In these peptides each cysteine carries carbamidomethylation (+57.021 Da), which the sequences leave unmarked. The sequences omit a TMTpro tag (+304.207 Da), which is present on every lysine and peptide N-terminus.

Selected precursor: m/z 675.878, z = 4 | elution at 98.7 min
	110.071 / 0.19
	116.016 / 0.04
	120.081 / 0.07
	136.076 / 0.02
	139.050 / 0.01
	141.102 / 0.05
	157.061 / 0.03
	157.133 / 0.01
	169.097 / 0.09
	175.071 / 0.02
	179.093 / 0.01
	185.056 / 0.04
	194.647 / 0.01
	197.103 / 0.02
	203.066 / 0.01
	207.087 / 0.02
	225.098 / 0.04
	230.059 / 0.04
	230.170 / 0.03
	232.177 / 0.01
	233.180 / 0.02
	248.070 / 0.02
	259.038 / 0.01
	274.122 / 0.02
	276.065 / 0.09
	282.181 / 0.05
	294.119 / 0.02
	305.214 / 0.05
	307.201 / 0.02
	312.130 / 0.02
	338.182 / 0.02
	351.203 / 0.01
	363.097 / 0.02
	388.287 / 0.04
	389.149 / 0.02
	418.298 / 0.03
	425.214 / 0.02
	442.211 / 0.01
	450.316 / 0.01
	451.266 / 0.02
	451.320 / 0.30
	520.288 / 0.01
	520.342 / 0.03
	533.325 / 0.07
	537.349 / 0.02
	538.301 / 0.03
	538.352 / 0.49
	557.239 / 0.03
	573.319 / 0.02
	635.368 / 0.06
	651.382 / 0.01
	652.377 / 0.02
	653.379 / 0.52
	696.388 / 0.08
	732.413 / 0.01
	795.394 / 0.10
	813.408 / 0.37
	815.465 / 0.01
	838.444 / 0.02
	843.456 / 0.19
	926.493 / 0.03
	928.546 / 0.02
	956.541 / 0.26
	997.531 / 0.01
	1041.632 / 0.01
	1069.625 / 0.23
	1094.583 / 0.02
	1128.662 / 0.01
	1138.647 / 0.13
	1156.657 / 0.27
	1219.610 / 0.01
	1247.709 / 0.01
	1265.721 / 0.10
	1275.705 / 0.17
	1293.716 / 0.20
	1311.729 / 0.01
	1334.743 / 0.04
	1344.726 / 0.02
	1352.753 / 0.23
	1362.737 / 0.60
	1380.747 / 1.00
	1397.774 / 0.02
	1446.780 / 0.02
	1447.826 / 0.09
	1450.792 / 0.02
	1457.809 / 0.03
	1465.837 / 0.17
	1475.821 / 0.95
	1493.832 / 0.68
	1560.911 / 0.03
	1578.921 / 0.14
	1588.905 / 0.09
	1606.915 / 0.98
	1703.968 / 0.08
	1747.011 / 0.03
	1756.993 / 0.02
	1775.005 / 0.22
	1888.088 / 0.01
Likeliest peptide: LDYFLLSHSLLPALCDSK
Posterior probability: 0.99
Alternative assignments: none close
Mods: only the fixed ones
Molecular formula: C112[13C]14H200N24[15N]4O34S
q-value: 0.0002
Protein: DNA repair nuclease/redox regulator APEX1 (Apex1, P43138)
Location: 281-298
Species: Rattus norvegicus
Neutral mass: 2699.483 Da
Annotated peaks:
  451.320 y1
  538.352 y2
  653.379 y3
  813.408 y4
  926.493 y5
  997.531 y6
  1094.583 y7
  418.298 b1
  533.325 b2
  696.388 b3
  843.456 b4
  956.541 b5
  1069.625 b6
  1156.657 b7
  1293.716 b8
  1380.747 b9
  1493.832 b10
  1606.915 b11
  1703.968 b12
  1775.005 b13
  1888.088 b14
  520.342 y2-H2O
  635.368 y3-H2O
  795.394 y4-H2O
  1138.647 b7-H2O
  1275.705 b8-H2O
  1362.737 b9-H2O
  1475.821 b10-H2O
  1588.905 b11-H2O
  1756.993 b13-H2O
  815.465 a4
  928.546 a5
  1041.632 a6
  1128.662 a7
  1265.721 a8
  1352.753 a9
  1465.837 a10
  1578.921 a11
  1747.011 a13
  141.102 PA-CO internal
  169.097 PA internal
  175.071 DS-CO internal
  185.056 DS-H2O internal
  197.103 SH-CO internal
  203.066 DS internal
  207.087 SH-H2O internal
  225.098 SH internal
  248.070 CD-CO internal
  274.122 LC internal
  276.065 CD internal
  282.181 LPA internal
  294.119 SHS-H2O internal
  312.130 SHS internal
  338.182 LSH internal
  363.097 CDS internal
  389.149 LCD internal
  425.214 LSHS internal
  442.211 PALC internal
  451.266 LLSH internal
  557.239 PALCD internal
  110.071 H immonium
  120.081 F immonium
  136.076 Y immonium
  305.214 intact tag

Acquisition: Organism(s): Rattus norvegicus. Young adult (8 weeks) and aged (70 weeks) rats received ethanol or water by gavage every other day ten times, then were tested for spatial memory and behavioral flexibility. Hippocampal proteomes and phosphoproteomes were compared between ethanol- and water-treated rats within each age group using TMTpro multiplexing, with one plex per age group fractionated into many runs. Conditions of this sample: material: hippocampus; time: aged (70 weeks old at start); tmt mix: ethanol gavage and water gavage rats; fraction: 22. The peptides result from digestion with trypsin. Source instrument: Q Exactive HF.